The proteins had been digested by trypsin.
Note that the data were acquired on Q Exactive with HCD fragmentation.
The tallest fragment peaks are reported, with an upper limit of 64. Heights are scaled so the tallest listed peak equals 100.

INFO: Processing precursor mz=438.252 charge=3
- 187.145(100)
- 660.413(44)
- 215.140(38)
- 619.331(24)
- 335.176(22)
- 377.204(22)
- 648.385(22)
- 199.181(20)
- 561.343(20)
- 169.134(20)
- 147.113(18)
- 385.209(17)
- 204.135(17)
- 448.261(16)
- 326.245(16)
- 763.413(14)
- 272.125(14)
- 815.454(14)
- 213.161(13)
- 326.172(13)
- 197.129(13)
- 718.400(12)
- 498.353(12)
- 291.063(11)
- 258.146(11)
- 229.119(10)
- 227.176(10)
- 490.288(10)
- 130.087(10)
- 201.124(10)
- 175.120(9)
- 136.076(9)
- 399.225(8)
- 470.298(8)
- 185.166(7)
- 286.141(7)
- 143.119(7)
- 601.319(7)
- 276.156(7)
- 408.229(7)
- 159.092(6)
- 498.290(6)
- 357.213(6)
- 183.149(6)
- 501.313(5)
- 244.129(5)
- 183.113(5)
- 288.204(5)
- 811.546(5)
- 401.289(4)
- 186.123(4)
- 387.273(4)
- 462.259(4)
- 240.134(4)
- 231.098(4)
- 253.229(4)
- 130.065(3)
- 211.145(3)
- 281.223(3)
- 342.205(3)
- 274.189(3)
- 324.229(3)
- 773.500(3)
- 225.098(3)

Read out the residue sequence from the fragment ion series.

A precursor at m/z 438.252 with charge 3+ means a neutral mass of 1311.734 Da.

Take water plus a proton (19.018) as the start and read the y series from the C-terminus:
y1 147.113: +128.095 = K
y2 276.156: +129.043 = E
y3 377.204: +101.048 = T
y4 490.288: +113.084 = L/I
y5 619.331: +129.043 = E
y6 718.400: +99.069 = V
y7 815.454: +97.054 = P
Last y ion to MH+: 497.29 = an open gap

b-ion ladder, read starting at the N-terminus, from a single proton (1.007):
b2 227.176: +226.169 = maybe L/I + L/I
b3 342.205: +115.029 = D
b4 399.225: +57.020 = G
b5 498.290: +99.065 = V

Together the steps give <226.169>DGVPVELTEK, with each open stretch written as its mass. Mass does not tell L from I, so L stands for either.

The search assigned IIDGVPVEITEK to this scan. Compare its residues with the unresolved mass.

226.169 = II (calculated 226.168)
Peptide mass: 1311.729 Da (calculated).

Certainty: 99%
What each peak is:
y1-NH3: 130.087
y1: 147.113
a2: 199.181
b2: 227.176
y2-H2O: 258.146
internal DGV: 272.125
y2: 276.156
internal IDG: 286.141
internal PVE: 326.172
b3: 342.205
y3: 377.204
internal IDGV: 385.209
b4: 399.225
y7(2+): 408.229
a5: 470.298
y4: 490.288
b5: 498.290
y5-H2O: 601.319
y5: 619.331
y6: 718.400
y7: 815.454
Looks chimeric with: TLVLLMGK/2 at m/z 437.78, with y2 204.135, b2 215.140, y3 335.176, y4 448.261, y5 561.343, y6 660.413, y7 773.500